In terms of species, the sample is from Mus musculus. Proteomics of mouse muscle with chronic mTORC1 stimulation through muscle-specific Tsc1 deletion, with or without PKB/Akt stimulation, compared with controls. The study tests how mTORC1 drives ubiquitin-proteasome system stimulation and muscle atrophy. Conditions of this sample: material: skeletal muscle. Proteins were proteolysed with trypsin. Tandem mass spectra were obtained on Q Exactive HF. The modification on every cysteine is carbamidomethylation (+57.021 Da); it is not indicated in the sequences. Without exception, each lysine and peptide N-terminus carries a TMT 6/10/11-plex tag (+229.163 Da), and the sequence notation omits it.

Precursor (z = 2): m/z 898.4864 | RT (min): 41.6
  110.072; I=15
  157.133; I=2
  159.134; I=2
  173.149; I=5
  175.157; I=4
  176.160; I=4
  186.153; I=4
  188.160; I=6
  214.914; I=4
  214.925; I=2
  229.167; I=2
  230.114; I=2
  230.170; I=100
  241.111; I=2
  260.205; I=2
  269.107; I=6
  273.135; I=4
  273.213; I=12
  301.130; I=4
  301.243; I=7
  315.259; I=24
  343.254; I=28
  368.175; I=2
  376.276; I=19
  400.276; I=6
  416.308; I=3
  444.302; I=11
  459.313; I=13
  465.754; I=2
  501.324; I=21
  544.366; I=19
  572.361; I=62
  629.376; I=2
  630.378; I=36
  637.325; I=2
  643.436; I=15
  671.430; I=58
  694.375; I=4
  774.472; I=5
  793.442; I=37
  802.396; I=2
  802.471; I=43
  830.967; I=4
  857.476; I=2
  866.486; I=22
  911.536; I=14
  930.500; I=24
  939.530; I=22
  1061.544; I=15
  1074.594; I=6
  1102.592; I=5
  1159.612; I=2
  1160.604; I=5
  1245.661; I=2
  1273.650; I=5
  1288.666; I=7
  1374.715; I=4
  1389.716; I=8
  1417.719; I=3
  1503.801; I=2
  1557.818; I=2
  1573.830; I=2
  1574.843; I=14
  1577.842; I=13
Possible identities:
1. LTGAVMHYGNM[Oxidation]K (secure)
Mods: oxidation on M11 | Elemental formula: C73[13C]8H132N18[15N]2O21S2 | Precursor error: +3.1 ppm | Backbone bonds with an ion: 11 of 11 | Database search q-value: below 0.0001 | Precursor neutral mass: 1794.958 Da | Stretches of unproven order: none
Fragment matches:
mz,ion
110.072,imm(H)
230.114,internal TGA
230.170,intact tag
241.111,internal MH-CO
269.107,internal MH
273.135,internal HY-CO
301.130,internal HY
315.259,a1
343.254,b1
368.175,internal VMH
376.276,y1
416.308,a2
444.302,b2
459.313,y2-CH4SO
501.324,b3
544.366,a4
572.361,b4
630.378,y4-CH4SO
643.436,a5
671.430,b5
694.375,y4
774.472,a6
793.442,y5-CH4SO
802.471,b6
866.486,prec-CH4SO 2+
911.536,a7
930.500,y6-CH4SO
939.530,b7
1061.544,y7-CH4SO
1074.594,a8
1102.592,b8
1159.612,b9
1160.604,y8-CH4SO
1245.661,a10
1273.650,b10
1288.666,y10-CH4SO
1389.716,y11-CH4SO